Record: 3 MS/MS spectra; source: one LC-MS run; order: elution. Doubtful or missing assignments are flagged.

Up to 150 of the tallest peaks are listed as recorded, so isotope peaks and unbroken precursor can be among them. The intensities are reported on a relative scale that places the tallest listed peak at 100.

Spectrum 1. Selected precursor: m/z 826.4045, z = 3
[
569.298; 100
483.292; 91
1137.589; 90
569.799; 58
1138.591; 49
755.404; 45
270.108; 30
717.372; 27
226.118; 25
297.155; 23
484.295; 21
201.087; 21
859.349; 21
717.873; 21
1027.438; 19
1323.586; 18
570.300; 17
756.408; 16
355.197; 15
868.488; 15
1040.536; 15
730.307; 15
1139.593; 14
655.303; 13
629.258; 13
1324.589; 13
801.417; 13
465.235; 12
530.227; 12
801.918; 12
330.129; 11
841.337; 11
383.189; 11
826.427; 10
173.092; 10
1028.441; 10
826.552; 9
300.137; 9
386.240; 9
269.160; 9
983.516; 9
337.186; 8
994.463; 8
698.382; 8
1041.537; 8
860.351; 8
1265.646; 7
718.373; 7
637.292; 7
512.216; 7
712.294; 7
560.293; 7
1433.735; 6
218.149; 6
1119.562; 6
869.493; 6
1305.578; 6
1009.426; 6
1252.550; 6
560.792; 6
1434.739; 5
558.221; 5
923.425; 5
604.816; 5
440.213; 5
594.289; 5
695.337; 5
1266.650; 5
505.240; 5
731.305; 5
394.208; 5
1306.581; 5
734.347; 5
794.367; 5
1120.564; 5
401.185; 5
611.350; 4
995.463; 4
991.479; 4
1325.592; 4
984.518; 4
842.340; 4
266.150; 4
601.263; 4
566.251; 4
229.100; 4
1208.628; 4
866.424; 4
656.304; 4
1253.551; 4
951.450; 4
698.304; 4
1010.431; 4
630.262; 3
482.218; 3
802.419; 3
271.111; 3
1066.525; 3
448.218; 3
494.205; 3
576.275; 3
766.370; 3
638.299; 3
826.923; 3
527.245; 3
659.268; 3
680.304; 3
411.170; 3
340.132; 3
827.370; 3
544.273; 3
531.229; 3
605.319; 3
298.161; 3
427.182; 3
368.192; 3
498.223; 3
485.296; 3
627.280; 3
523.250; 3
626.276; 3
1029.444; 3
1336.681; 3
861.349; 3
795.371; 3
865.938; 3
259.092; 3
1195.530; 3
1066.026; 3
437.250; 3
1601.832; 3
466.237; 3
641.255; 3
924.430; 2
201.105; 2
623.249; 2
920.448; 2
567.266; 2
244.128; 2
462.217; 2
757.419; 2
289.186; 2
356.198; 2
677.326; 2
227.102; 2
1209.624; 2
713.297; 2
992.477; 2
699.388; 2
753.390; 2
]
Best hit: AEEPMATEP[Oxidation]APAGAPGDLGSQPPAAK via the M+1 peak [fair] or AEEPMATEPAP[Oxidation]AGAPGDLGSQPPAAK via the M+1 peak [speculative]
Source protein: Clustered mitochondria protein homolog (CLUH, O75153)
Organism: Homo sapiens
Neutral mass: 2476.192 Da (M+1 peak)
Peaks accounted for for the first candidate: 173.092 is a2+, 201.087 is b2+, 201.105 is int. PM-CO, 218.149 is y2+, 226.118 is int. QP, 227.102 is int. EP, 229.100 is int. PM, 259.092 is int. EE, 266.150 is int. PPA, 270.108 is int. PGD, 271.111 is int. PGD iso1, 289.186 is y3+, 297.155 is int. APAG, 298.161 is int. APAG iso1, 300.137 is int. PMA, 330.129 is b3+, 337.186 is int. PPAA, 386.240 is y4+, 394.208 is int. QPPA, 401.185 is int. PMAT, 427.182 is b4+, 440.213 is int. PGDLG, 483.292 is y5+, 484.295 is y5+ iso1, 485.296 is y5+ iso2, 527.245 is int. PGDLGS, 530.227 is a5+, 531.229 is a5+ iso1, 558.221 is b5+, 560.293 is y12-H2O++, 560.792 is y12-H2O++ iso1, 569.298 is y12++, 569.799 is y12++ iso1, 570.300 is y12++ iso2, 601.263 is a6+, 604.816 is y13++, 605.319 is y13++ iso1, 611.350 is y6+, 629.258 is b6+, 630.262 is b6+ iso1, 698.382 is y7+, 699.388 is y7+ iso1, 712.294 is b7-H2O+, 713.297 is b7-H2O+ iso1, 717.372 is y16++, 717.873 is y16++ iso1, 718.373 is y16++ iso2, 730.307 is b7+, 731.305 is b7+ iso1, 755.404 is y8+, 756.408 is y8+ iso1, 841.337 is b8-H2O+, 842.340 is b8-H2O+ iso1, 859.349 is b8+, 860.351 is b8+ iso1, 861.349 is b8+ iso2, 868.488 is y9+, 869.493 is y9+ iso1, 983.516 is y10+, 984.518 is y10+ iso1, 1040.536 is y11+, 1041.537 is y11+ iso1, 1137.589 is y12+, 1138.591 is y12+ iso1, 1139.593 is y12+ iso2, 1208.628 is y13+, 1209.624 is y13+ iso1, 1265.646 is y14+, 1266.650 is y14+ iso1, 1336.681 is y15+, 1433.735 is y16+, 1434.739 is y16+ iso1

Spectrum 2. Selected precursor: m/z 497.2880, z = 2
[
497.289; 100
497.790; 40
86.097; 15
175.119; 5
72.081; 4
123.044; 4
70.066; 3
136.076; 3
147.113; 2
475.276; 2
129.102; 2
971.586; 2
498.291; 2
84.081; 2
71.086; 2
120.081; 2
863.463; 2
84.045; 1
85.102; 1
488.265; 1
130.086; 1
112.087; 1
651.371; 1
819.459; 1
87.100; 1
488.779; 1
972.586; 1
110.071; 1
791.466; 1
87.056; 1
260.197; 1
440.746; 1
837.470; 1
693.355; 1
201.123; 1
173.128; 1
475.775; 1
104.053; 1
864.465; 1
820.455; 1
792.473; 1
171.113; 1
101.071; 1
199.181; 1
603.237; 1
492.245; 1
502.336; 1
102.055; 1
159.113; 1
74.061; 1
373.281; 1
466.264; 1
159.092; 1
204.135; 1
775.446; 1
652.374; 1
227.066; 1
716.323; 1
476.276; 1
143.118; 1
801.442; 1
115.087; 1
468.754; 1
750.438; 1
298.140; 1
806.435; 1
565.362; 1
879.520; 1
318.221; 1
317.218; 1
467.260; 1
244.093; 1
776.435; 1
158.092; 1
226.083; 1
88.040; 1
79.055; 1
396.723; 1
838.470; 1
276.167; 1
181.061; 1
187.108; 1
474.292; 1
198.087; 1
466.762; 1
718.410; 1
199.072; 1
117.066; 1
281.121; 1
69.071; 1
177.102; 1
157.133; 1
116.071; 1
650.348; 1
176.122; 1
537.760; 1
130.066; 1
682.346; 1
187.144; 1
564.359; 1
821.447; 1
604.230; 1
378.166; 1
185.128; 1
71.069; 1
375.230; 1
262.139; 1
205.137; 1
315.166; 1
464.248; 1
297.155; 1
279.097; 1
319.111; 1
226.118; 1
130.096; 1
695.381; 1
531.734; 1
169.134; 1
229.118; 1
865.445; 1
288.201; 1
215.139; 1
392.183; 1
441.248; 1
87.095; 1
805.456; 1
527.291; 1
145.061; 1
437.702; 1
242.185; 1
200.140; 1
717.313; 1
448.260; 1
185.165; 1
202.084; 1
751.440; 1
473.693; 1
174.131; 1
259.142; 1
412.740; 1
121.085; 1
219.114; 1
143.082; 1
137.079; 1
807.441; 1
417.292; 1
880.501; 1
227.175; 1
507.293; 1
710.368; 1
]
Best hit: IGIGELITR with a sodium ion in place of a proton (+21.982 Da); the site is not settled [good]
Neutral mass: 992.561 Da
Peaks accounted for: 74.061 is imm(T), 86.097 is imm(L/I), 87.100 is imm(L/I) iso1, 112.087 is imm(R-NH3), 143.118 is a2+, 158.092 is y1-NH3+, 171.113 is b2+, 175.119 is y1+, 176.122 is y1+ iso1, 259.142 is y2-NH3+, 276.167 is y2+, 440.746 is y8++, 441.248 is y8++ iso1, 464.248 is a5+, 488.779 is precursor-NH3++, 492.245 is b5+, 497.289 is precursor++, 497.790 is precursor++ iso1, 498.291 is precursor++ iso2, 502.336 is y4+, 693.355 is y6-NH3+, 718.410 is b7+, 791.466 is a8+, 792.473 is a8+ iso1, 801.442 is b8-H2O+, 805.456 is y7-H2O+, 806.435 is y7-NH3+, 807.441 is y7-NH3+ iso1, 819.459 is b8+, 820.455 is b8+ iso1, 863.463 is y8-NH3+, 864.465 is y8-NH3+ iso1

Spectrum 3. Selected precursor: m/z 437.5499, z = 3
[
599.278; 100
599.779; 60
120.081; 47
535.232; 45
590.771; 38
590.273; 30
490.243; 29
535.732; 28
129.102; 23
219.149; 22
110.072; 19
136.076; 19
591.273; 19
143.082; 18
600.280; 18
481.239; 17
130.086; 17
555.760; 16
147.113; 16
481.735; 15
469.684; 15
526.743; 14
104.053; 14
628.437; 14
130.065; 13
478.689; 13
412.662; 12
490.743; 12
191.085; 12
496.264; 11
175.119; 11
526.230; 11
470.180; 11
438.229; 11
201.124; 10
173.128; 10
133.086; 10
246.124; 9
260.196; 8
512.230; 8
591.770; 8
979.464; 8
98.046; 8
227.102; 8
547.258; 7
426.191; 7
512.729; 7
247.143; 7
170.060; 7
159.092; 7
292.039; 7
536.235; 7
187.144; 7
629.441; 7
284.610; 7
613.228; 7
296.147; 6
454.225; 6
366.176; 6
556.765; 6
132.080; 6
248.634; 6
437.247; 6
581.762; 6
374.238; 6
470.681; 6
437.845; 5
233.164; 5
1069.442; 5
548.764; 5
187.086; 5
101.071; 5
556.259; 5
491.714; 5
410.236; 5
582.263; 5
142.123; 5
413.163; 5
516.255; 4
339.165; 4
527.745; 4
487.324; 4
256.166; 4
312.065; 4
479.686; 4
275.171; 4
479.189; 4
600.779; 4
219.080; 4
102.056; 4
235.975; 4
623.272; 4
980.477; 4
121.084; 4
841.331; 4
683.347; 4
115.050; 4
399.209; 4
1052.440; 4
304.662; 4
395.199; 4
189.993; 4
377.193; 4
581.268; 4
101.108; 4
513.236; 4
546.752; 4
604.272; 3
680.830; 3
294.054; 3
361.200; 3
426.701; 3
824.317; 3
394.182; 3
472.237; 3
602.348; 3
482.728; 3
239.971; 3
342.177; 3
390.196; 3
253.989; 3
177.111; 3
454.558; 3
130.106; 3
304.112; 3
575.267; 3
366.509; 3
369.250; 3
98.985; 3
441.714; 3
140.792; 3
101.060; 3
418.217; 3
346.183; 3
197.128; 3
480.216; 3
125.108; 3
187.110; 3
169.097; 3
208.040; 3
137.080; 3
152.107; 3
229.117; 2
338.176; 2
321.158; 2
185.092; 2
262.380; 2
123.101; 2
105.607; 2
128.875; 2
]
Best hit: ISMPEIDLNLK and a calcium ion in place of two protons (+37.947 Da), position not fixed by the fragments [good]
Neutral mass: 1309.628 Da
Peaks accounted for: 101.108 is imm(K), 102.056 is imm(E), 104.053 is imm(M), 129.102 is y1-H2O+, 130.086 is y1-NH3+, 130.106 is y1-H2O+ iso1, 147.113 is y1+, 173.128 is a2+, 201.124 is b2+, 260.196 is y2+, 374.238 is y3+, 377.193 is y6++, 441.714 is y7++, 481.239 is y8-H2O++, 487.324 is y4+, 490.243 is y8++, 490.743 is y8++ iso1, 546.752 is y9-H2O++, 555.760 is y9++, 556.259 is y9++ iso1, 556.765 is y9++ iso2, 590.273 is y10-H2O++, 590.771 is y10-NH3++, 591.273 is y10-NH3++ iso1, 591.770 is y10-NH3++ iso2, 599.278 is y10++, 599.779 is y10++ iso1, 600.280 is y10++ iso2, 600.779 is y10++ iso3, 623.272 is y5-NH3+, 824.317 is b7+

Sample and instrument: The study covers Homo sapiens and Mus musculus. The digesting enzyme was trypsin. The instrument in this experiment was Q Exactive.